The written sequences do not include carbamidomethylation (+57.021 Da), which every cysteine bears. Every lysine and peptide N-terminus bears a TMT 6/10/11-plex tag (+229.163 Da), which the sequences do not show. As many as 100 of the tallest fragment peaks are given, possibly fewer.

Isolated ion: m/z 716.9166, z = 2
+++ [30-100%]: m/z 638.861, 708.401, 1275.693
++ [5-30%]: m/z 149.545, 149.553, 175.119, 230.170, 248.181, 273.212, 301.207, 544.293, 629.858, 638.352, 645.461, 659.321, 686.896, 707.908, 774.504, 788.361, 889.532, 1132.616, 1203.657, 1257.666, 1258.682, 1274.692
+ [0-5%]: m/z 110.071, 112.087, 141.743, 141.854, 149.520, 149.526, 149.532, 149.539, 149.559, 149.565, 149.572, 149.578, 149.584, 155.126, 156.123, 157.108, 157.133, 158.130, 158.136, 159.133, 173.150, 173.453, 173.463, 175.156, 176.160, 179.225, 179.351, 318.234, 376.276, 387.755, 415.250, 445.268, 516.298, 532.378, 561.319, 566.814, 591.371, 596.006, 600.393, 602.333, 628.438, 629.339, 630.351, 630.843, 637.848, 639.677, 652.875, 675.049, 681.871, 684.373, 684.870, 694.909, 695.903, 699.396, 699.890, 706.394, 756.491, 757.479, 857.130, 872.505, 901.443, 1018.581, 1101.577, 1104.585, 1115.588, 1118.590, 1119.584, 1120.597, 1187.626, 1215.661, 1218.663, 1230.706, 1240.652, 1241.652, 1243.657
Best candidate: ANEDELKR
Assignment confidence: 0.90
Modified residues: only the fixed ones | Chemical formula: C55[13C]8H107N15[15N]2O20 | Theoretical neutral mass: 1431.8087 Da | Matched intensity: 50% | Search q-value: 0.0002 | Neutral mass: 1431.819 Da | Order not fixed by the main ion series: none
Labelled peaks: {"175.119": "y1 +R", "532.378": "y2 +K", "645.461": "y3 +L", "774.504": "y4 +E", "387.755": "y4^2+", "889.532": "y5 +D", "445.268": "y5^2+", "1018.581": "y6 +E", "1132.616": "y7 +N", "566.814": "y7^2+", "301.207": "b1 +A", "415.250": "b2 +N", "544.293": "b3 +E", "659.321": "b4 +D", "788.361": "b5 +E", "901.443": "b6 +L", "629.858": "b7^2+ +K", "157.108": "y1-18", "628.438": "y3-17", "756.491": "y4-18", "757.479": "y4-17", "872.505": "y5-17", "1115.588": "y7-17", "273.212": "a1", "516.298": "a3", "707.908": "parent-18^2+", "708.401": "parent-17^2+", "600.393": "int(ELK)", "112.087": "imm. R-17", "230.170": "cleaved tag"}

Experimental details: Source species: Homo sapiens. The sample: material: sperm from semen; clinical group: normal. enzyme=trypsin. Fragmentation was carried out by HCD, with Orbitrap Fusion as the instrument.